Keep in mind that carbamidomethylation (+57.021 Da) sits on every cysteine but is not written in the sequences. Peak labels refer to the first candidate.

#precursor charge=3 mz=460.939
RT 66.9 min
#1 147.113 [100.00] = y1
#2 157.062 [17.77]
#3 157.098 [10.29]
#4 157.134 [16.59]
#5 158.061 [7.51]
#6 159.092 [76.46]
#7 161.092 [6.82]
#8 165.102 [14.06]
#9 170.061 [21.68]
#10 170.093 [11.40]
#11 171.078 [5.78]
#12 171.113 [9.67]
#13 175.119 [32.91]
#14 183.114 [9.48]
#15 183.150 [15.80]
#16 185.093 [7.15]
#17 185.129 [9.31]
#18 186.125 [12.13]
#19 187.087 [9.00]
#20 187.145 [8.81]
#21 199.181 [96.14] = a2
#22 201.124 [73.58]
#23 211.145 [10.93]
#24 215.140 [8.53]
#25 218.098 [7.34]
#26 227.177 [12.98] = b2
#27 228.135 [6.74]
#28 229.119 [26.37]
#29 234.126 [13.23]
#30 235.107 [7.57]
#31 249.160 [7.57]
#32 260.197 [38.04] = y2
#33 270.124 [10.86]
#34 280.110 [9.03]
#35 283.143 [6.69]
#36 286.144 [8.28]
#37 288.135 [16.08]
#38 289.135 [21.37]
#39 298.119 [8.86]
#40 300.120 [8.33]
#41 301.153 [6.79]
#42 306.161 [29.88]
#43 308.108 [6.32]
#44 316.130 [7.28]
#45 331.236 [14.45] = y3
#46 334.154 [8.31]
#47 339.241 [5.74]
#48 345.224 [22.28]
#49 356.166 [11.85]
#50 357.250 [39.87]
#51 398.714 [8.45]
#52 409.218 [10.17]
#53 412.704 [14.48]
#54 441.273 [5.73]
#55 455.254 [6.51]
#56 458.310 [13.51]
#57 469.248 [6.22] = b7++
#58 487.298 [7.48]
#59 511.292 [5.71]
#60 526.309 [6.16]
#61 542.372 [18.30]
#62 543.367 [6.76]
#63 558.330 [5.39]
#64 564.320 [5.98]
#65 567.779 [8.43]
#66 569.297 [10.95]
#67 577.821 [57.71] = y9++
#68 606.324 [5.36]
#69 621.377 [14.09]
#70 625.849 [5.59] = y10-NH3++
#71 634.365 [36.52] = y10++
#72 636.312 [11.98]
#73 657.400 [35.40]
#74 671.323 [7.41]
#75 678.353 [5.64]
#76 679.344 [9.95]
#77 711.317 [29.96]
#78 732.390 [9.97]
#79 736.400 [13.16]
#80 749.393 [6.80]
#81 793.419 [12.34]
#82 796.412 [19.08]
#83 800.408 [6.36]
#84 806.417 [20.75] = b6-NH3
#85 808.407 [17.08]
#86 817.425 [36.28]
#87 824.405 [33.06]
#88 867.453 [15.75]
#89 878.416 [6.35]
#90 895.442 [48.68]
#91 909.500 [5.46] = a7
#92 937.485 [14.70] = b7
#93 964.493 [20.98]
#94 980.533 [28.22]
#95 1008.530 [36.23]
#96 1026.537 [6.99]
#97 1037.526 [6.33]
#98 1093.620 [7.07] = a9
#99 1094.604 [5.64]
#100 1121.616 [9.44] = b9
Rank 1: LIYRNYNLALK
Certainty: 50%
Alternative assignments: IIYRNYNLALK 50%
The I/L forms fit the peaks equally well.

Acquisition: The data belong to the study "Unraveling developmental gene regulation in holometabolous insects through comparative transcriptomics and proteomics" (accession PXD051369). Species: Bombyx mori. Protease: trypsin. Acquired on Orbitrap Exploris 480 with HCD.